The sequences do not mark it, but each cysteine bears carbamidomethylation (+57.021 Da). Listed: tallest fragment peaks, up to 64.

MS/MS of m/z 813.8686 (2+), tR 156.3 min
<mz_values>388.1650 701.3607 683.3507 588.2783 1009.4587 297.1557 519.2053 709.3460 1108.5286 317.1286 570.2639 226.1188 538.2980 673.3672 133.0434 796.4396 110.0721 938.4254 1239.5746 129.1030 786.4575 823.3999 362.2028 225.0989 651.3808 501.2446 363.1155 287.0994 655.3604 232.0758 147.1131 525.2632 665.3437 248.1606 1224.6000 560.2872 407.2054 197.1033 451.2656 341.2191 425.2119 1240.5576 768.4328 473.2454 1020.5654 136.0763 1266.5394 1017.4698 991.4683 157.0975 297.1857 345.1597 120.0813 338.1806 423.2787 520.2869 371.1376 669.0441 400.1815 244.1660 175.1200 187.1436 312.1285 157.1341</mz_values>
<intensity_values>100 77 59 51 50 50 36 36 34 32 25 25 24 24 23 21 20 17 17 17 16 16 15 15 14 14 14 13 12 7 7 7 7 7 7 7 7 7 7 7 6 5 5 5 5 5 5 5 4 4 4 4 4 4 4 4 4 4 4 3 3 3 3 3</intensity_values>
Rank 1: (carb)-LCAMVADNPSYNTK
P(correct): 99%
Chemical formula: C67H107N19O24S2
Calculated monoisotopic mass: 1625.7178 Da
Backbone bonds with an ion: 12 of 13
Taxon: Homo sapiens
Order taken from the database: P9-S10
Fragment matches: a1 129.1030, immonium C(cam) 133.0434, immonium Y 136.0763, y1 147.1131, b1 157.0975, y2 248.1606, b2 317.1286, y3 362.2028, int CAM 363.1155, b3 388.1650, int VADN 400.1815, b4 519.2053, y4 525.2632, y6 709.3460, y7 823.3999, y8 938.4254, y9 1009.4587, y10 1108.5286, y11 1239.5746

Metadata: Species sampled: Homo sapiens. Sample conditions: strain: HEK293T; material: cells; method: Q Exactive, data-dependent MS/MS. Proteins were cut into peptides with trypsin. MS2 fragmentation method: HCD.